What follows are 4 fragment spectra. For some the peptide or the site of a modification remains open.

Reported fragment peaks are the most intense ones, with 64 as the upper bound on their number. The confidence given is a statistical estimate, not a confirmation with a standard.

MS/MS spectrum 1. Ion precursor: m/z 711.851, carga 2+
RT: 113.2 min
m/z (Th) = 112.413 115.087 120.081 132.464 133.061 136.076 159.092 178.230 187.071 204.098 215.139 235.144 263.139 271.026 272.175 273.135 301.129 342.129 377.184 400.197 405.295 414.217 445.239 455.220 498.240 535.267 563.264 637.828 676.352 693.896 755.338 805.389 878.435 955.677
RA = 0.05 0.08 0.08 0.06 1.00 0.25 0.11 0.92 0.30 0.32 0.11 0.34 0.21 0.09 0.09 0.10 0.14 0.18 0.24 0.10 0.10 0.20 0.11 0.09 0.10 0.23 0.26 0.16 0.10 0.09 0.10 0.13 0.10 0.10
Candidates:
- YVNWIQ[Deamidated]Q[Deamidated]TIAAN, probability 0.98
Calculated monoisotopic mass: 1421.6827 Da
Fragment assignments:
133.061 y1
136.076 imm Y
159.092 imm W
187.071 y2-NH3
204.098 y2
215.139 internal TI
235.144 a2
263.139 b2
273.135 internal NW-CO
301.129 internal NW
377.184 b3
400.197 internal VNW
414.217 internal NWI
535.267 a4
563.264 b4
676.352 b5
805.389 b6

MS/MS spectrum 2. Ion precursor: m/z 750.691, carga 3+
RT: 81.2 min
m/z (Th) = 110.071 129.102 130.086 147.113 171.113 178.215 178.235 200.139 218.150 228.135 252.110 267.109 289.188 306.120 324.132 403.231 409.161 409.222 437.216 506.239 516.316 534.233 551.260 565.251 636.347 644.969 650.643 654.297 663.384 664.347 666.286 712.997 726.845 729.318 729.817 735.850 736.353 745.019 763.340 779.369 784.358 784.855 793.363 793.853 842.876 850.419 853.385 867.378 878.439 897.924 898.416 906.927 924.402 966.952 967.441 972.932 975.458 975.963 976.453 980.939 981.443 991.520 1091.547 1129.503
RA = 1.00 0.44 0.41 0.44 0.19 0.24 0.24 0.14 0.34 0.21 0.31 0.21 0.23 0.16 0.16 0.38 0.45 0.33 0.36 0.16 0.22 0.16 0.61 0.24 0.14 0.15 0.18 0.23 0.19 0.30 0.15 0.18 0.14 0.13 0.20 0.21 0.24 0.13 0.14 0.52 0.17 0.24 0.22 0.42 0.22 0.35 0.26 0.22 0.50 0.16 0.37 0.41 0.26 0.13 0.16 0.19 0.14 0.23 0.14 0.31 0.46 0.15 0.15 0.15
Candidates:
- QVLSNSRQEDAGPTQSQM[Oxidation]EK selected as M+1, probability 0.40
Fragment assignments:
129.102 y1-H2O
130.086 y1-NH3
147.113 y1
200.139 a2
228.135 b2
534.233 y4-NH3
551.260 y4
867.378 y7

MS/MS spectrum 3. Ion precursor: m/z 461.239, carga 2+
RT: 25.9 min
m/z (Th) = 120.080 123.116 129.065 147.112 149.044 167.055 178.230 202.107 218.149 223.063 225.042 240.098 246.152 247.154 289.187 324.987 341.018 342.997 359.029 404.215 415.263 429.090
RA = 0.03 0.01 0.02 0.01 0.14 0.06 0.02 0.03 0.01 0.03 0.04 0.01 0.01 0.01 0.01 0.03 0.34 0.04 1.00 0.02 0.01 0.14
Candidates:
- EQFIDAAK, probability 0.85
Calculated monoisotopic mass: 920.4603 Da | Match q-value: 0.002
Fragment assignments:
120.080 imm F
147.112 y1
218.149 y2
240.098 b2-H2O
289.187 y3
404.215 y4

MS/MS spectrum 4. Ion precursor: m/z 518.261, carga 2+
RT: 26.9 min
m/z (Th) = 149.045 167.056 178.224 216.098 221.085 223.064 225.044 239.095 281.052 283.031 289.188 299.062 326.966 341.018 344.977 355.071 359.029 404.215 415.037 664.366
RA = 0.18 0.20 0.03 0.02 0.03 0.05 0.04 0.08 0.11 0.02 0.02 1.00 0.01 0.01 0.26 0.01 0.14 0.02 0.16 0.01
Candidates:
- GGEQFIDAAK, probability 0.85
Calculated monoisotopic mass: 1034.5033 Da | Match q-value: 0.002
Fragment assignments:
216.098 a3
289.188 y3
404.215 y4
664.366 y6

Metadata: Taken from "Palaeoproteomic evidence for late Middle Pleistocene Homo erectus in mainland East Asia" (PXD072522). Digested with trypsin. Ions fragmented via HCD.